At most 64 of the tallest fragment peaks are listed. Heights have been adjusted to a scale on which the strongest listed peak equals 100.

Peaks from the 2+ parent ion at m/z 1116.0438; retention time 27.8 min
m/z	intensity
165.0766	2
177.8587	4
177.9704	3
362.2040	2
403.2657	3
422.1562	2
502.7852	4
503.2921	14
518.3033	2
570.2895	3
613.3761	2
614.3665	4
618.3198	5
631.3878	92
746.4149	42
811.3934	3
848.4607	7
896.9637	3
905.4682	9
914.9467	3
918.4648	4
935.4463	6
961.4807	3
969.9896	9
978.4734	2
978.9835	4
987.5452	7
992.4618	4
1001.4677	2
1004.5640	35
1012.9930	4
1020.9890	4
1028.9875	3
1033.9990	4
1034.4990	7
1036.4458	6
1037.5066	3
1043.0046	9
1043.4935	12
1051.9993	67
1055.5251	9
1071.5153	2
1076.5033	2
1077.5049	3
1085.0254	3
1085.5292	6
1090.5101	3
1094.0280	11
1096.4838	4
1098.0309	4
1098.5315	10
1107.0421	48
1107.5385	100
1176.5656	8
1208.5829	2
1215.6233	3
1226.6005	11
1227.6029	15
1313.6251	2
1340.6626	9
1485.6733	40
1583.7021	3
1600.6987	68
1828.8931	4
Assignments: 362.2040 = y3, 518.3033 = y4, 631.3878 = y5, 746.4149 = y6, 918.4648 = y8, 1055.5251 = y9, 905.4682 = y16^2, 969.9896 = y17^2, 422.1562 = b3, 1176.5656 = b10, 1313.6251 = b11, 1485.6733 = b13, 1600.6987 = b14, 935.4463 = b16^2, 992.4618 = b17^2, 613.3761 = y5-18, 614.3665 = y5-17, 1037.5066 = y9-18, 896.9637 = y16-17^2, 961.4807 = y17-17^2, 1107.0421 = p-18^2, 1107.5385 = p-17^2
Suggested sequence: YEELQQTAGRHGDDLRNTK - 99%
Modifications: none | Chemical formula: C92H147N31O34 | Calculated mass: 2230.0727 Da | Precursor mass error: +0.2 ppm | Cleavages seen: 9 of 18 | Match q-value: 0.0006 | Protein match: Keratin, type II cytoskeletal 5 (KRT5, P13647) | Protein positions: 365-383 | Organism: Homo sapiens | Order not shown by the fragments: Y1-E2, L4-R10, G12-D13, T18-K19

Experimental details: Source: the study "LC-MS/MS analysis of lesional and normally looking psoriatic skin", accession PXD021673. The sample was sourced from Homo sapiens. Sample details: material: healthy skin; clinical group: healthy volunteer. Digestion was done with trypsin. The peptide ions were fragmented by HCD; the mass spectrometer was Q Exactive.